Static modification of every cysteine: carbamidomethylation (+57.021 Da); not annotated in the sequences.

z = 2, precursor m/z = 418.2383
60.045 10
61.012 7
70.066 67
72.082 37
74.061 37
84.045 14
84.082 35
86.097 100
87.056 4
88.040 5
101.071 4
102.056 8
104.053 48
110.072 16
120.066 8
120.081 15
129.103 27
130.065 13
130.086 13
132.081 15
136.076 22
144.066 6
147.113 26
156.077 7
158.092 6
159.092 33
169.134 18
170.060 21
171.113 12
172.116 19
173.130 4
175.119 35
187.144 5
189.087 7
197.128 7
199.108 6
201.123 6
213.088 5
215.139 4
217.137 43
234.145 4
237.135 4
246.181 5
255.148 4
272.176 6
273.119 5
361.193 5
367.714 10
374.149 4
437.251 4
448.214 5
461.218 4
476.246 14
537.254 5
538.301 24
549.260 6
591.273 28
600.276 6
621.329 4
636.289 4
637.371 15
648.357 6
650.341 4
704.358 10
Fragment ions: 70.066 = imm(P), 72.082 = imm(V), 74.061 = a1, 136.076 = imm(Y), 158.092 = y1-17, 171.113 = a2, 175.119 = y1, 199.108 = b2, 367.714 = y6^2, 437.251 = y3, 538.301 = y4, 637.371 = y5
Possible identities: {"TPVTVYR": "99%"}
Modified residues: none
Formula: C38H62N10O11
Calculated mass: 834.4600 Da
Precursor error: +2.5 ppm
Cleavages seen: 5 of 6
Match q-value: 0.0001

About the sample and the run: The proteins underwent trypsin digestion. Frag. method: HCD.